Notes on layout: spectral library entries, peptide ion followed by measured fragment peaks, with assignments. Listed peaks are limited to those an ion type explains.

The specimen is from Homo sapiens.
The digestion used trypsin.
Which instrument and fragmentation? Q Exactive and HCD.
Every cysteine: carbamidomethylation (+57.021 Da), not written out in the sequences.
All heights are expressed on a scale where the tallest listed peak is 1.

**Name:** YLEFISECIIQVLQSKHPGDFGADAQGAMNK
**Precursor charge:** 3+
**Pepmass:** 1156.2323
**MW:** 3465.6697
110.071 0.065 [imm. H]
120.081 0.074 [imm. F]
129.102 0.117 [y(1)-H2O]
136.076 0.403 [imm. Y]
243.134 0.087 [internal LE]
249.124 0.091 [internal EF-CO]
249.160 0.744 [a(2)]
261.156 0.129 [y(2)]
277.118 0.167 [internal EF]
277.154 0.636 [b(2)]
377.113 0.067 [internal SEC]
390.202 0.214 [internal LEF]
392.196 0.076 [y(3)]
406.197 0.622 [b(3)]
490.196 0.084 [internal ISEC]
520.253 0.150 [y(5)]
525.270 0.181 [a(4)]
553.265 0.422 [b(4)]
638.354 0.110 [a(5)]
666.348 0.091 [b(5)]
689.805 0.066 [y(14)(2+)]
719.349 0.313 [y(7)]
834.376 0.057 [y(8)]
865.899 0.057 [y(17)(2+)]
866.397 0.069 [y(17)(2+) M+1]
962.430 0.080 [y(10)]
986.468 0.088 [y(19)(2+)]
986.969 0.166 [y(19)(2+) M+1]
1036.001 0.062 [y(20)(2+)]
1036.500 0.110 [y(20)(2+) M+1]
1091.523 0.075 [y(21)-NH3(2+)]
1092.019 0.124 [y(21)-NH3(2+) M+1]
1100.032 0.078 [y(21)(2+)]
1100.533 0.149 [y(21)(2+) M+1]
1109.502 0.239 [y(11)]
1281.556 0.062 [y(13)]
1293.136 0.122 [y(24)(2+)]
1293.633 0.313 [y(24)(2+) M+1]
1349.144 0.063 [y(25)-NH3(2+)]
1357.654 0.073 [y(25)(2+)]
1358.153 0.204 [y(25)(2+) M+1]
1378.605 0.512 [y(14)]
1401.172 0.263 [y(26)(2+)]
1401.671 1.000 [b(25)-NH3(2+)]
1457.715 0.074 [y(27)(2+)]
1515.661 0.125 [y(15)]
Chance of being right: 0.99